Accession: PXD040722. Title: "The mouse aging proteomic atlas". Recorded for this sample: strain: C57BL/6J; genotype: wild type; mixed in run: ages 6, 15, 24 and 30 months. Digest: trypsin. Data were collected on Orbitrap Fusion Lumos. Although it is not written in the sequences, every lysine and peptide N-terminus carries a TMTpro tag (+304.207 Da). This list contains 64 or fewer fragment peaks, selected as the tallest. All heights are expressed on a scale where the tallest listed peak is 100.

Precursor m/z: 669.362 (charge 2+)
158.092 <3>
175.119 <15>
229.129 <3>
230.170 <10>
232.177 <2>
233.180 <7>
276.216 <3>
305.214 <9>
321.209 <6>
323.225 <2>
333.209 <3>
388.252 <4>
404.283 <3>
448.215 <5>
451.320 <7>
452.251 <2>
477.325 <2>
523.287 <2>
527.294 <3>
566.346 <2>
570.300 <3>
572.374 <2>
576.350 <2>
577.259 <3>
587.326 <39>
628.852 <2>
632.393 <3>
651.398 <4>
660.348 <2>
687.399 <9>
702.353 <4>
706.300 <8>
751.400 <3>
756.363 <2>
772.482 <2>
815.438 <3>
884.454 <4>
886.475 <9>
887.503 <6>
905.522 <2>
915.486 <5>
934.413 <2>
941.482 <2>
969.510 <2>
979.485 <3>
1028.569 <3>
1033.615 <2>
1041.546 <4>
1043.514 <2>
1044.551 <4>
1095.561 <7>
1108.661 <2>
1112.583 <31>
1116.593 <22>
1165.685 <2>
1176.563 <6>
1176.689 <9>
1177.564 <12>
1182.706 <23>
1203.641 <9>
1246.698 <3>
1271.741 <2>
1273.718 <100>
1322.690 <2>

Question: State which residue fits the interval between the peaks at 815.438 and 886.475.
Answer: With a residue mass of 71.037, alanine (A) matches the gap of 71.037.

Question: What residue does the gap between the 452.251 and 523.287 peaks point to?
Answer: The difference is 71.036, which corresponds to alanine (A), residue mass 71.037.

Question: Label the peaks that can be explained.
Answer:
| m/z | ion |
|---|---|
| 175.12 | y1 +R |
| 587.33 | y6 |
| 702.35 | y7 +D |
| 815.44 | y8 +L |
| 886.48 | y9 +A |
| 452.25 | b1 +M[+15.9949] |
| 523.29 | b2 +A |
| 751.40 | b4 +LD |
| 979.49 | b7 +NGG |
| 158.09 | y1-NH3 |
| 229.13 | y2-NH3 |
| 570.30 | y6-NH3 |
| 572.37 | b3-CH4SO |
| 687.40 | b4-CH4SO |
| 915.49 | b7-CH4SO |
| 1028.57 | b8-CH4SO |
| 305.21 | cleaved tag |

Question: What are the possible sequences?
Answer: M[+15.9949]ALDNGGLAR
P(correct): 99%
Competing matches: none